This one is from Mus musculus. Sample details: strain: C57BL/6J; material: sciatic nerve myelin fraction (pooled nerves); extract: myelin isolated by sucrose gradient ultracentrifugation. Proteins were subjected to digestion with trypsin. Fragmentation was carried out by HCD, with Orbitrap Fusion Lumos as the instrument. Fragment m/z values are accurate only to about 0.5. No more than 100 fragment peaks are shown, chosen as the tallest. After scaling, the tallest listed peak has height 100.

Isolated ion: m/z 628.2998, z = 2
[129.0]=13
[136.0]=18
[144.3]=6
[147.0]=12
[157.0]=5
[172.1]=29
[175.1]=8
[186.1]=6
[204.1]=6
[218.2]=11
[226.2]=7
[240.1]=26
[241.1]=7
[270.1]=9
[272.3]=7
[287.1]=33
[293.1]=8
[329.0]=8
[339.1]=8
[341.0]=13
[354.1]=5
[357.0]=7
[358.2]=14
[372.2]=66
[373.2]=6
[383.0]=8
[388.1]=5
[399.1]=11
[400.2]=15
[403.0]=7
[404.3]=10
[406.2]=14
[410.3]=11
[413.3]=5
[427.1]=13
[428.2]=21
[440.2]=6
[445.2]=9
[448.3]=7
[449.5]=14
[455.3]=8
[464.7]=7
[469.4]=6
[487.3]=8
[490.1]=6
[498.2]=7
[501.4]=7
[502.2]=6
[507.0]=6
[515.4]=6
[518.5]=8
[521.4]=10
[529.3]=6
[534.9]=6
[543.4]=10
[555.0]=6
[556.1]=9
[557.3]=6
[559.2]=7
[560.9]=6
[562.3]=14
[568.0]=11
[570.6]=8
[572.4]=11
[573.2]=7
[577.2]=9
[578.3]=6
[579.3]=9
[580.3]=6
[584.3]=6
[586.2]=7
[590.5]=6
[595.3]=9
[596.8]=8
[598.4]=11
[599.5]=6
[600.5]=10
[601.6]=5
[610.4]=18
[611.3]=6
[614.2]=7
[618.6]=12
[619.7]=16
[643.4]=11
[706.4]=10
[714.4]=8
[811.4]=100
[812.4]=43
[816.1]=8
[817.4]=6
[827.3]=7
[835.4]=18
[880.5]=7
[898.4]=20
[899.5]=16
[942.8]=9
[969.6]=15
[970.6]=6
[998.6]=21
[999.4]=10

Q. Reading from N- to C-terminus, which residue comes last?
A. K = lysine.

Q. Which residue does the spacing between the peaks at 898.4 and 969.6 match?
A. gap=71.2; residue=alanine (A); residue mass=71.0

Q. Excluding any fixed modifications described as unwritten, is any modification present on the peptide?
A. Modifications to report: none.

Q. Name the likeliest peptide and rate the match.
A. NGDASPAAAEPGAK [0.99]

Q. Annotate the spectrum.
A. 147.0 -> y1; 172.1 -> b2; 218.2 -> y2; 270.1 -> b3-NH3; 287.1 -> b3; 358.2 -> b4; 372.2 -> y4; 373.2 -> y4 13C; 406.2 -> y9 2+; 427.1 -> b5-H2O; 428.2 -> b5-NH3; 445.2 -> b5; 501.4 -> y5; 572.4 -> y6; 643.4 -> y7; 714.4 -> y8; 811.4 -> y9; 812.4 -> y9 13C; 880.5 -> y10-H2O; 898.4 -> y10; 969.6 -> y11; 970.6 -> y11 13C